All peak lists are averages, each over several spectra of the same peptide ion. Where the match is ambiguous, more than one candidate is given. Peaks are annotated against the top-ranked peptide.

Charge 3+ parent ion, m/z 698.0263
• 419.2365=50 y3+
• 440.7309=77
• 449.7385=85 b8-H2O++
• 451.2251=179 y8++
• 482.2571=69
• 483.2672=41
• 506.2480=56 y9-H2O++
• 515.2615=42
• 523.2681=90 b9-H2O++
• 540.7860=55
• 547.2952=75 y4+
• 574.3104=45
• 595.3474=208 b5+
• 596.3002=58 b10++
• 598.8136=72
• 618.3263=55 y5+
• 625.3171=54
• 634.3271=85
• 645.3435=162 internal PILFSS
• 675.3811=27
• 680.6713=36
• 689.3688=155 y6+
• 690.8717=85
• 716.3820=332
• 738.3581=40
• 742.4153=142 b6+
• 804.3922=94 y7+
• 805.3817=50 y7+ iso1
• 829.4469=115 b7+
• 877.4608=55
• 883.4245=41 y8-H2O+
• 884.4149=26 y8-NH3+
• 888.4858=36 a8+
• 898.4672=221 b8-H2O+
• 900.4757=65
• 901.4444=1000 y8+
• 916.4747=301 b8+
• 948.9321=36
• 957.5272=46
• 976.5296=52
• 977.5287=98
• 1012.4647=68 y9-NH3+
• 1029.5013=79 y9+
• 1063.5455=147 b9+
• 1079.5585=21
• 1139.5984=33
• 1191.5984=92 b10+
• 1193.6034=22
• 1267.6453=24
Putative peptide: DRPILFSSFQPDAAQLMR
Est. probability: 99%
Elemental formula: C93H146N26O27S; Monoisotopic mass: 2091.0571 Da; Explained intensity: 70%; Backbone bonds with an ion: 11 of 17; Stretches of unproven order: D1-L5, L16-R18

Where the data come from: The sample analysed here came from Zea mays. The method of fragmentation was CID.